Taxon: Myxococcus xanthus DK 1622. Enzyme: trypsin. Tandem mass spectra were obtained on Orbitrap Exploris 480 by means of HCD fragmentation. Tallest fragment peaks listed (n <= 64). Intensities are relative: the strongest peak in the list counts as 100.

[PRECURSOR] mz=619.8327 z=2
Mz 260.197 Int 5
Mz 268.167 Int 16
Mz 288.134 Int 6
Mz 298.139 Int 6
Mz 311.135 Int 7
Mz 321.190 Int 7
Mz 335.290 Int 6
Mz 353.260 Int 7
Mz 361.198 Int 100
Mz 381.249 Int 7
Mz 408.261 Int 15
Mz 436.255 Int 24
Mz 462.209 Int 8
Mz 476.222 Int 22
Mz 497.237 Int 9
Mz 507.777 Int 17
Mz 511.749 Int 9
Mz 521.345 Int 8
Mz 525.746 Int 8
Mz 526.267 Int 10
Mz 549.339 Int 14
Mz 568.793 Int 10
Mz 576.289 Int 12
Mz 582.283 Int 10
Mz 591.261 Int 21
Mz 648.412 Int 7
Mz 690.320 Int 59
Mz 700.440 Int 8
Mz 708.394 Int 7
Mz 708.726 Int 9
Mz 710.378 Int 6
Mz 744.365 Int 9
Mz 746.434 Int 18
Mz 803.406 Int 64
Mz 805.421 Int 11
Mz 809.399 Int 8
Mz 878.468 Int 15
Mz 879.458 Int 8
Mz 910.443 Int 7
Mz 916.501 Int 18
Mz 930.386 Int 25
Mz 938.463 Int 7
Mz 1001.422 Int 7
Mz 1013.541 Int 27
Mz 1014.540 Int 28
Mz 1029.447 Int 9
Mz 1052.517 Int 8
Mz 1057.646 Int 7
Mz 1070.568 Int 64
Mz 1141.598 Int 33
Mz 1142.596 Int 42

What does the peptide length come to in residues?
It has 11 residues.

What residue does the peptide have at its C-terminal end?
R (arginine).

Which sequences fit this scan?
PAGPIIVDDWR
Chance of being right: 99%
Could also be: nothing close

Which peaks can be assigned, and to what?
{"268.167": "GPI internal", "361.198": "y2", "381.249": "GPII internal", "408.261": "a5", "436.255": "b5", "476.222": "y3", "521.345": "a6", "549.339": "b6", "648.412": "b7", "690.320": "y5", "803.406": "y6", "878.468": "b9", "1013.541": "y8", "1014.540": "y8 13C", "1070.568": "y9", "1141.598": "y10", "1142.596": "y10 13C"}

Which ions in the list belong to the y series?
y2, y3, y5, y6, y8, y9 and y10.

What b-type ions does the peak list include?
b5, b6, b7 and b9.

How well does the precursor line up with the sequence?
The calculated m/z equals 619.8300; accordingly, the error equals +4.3 ppm.